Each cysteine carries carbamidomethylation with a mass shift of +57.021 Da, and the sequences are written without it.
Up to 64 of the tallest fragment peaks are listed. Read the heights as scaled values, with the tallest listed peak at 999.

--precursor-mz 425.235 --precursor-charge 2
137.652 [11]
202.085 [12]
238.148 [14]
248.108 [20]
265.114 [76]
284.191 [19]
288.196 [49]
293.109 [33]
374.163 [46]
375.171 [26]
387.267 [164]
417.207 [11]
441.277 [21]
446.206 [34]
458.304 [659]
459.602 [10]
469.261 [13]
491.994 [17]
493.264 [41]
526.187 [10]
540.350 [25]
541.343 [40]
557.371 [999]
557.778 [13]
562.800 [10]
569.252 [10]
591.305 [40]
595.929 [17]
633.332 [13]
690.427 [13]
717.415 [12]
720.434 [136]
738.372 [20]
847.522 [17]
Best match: EYVAVIR - highly likely, 90%
Mods: none
Calculated mass: 848.4756 Da
Intensity explained: 81%
From protein: H/ACA ribonucleoprotein complex subunit CBF5 (PDIGIT_LOCUS6414, A0A9W4UBW5)
Precursor neutral mass: 848.455 Da
Peak identities: 265.114 a2, 293.109 b2, 374.163 b3-H2O, 387.267 y3, 441.277 y4-NH3, 458.304 y4, 540.350 y5-NH3, 557.371 y5, 720.434 y6

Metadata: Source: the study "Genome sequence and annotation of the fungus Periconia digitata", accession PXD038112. Material from Periconia digitata was analysed. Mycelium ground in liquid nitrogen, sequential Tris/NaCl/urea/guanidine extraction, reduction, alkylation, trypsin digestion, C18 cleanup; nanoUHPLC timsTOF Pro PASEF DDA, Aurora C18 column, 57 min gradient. Experimental condition: strain: Y3 (CNCM I-4278); material: mycelium. Protease: trypsin. The peptides were measured on timsTOF Pro.